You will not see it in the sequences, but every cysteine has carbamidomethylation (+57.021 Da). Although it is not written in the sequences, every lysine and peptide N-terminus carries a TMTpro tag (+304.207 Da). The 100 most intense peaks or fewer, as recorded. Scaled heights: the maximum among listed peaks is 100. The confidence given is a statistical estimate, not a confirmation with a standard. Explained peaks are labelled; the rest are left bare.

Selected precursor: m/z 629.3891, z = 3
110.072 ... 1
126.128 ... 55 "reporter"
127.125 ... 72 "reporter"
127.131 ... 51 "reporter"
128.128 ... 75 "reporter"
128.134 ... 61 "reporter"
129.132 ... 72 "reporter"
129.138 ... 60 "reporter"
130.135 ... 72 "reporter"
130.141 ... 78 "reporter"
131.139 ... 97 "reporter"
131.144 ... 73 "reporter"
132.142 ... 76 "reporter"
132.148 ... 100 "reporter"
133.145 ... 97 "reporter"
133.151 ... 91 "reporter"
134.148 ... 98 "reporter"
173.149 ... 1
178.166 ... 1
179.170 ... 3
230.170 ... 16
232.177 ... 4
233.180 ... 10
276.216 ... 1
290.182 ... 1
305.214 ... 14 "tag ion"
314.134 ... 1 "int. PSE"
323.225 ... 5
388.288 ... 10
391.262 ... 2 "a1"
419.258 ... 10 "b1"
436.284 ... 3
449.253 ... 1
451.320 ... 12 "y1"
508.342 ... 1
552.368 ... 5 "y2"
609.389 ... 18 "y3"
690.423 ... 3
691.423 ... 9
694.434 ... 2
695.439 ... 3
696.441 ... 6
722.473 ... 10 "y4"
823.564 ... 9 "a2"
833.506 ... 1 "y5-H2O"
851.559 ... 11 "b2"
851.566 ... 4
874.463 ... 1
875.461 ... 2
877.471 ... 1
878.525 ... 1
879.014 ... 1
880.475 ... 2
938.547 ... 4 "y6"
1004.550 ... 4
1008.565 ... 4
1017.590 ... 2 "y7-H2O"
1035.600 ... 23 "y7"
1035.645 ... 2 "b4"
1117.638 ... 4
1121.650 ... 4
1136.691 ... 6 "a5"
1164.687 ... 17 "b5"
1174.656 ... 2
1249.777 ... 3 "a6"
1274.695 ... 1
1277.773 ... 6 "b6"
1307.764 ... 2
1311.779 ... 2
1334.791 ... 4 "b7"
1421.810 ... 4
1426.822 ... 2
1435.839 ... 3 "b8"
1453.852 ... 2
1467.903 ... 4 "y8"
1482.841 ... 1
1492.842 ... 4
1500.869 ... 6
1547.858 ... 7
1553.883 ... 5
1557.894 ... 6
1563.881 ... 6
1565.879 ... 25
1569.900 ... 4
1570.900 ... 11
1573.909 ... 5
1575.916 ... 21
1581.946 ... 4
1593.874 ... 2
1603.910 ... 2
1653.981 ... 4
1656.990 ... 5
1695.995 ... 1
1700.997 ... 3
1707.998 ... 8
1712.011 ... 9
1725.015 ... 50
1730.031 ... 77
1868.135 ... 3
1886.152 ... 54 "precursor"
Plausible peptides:
* NKPSELGTK (prob. 99%)
Elemental formula: C65[13C]21H147N15[15N]6O24
Monoisotopic mass: 1885.1454 Da
Explained intensity: 78%
Cleavages seen: 8 of 8
Protein match: Stress-induced-phosphoprotein 1 (STIP1, A0A9F2R3D1)
Position in protein: 161-169
Organism: Python bivittatus

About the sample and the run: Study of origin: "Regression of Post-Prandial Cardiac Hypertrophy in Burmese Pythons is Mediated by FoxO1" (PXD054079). Organism: Python bivittatus. The sample: material: heart ventricle tissue; mixed: pooled feeding timepoints (TMT multiplex). Protease used: trypsin. Measurements were performed with Q Exactive HF-X as the instrument. Fragment peaks have been charge-reduced to 1+ wherever their charge could be determined.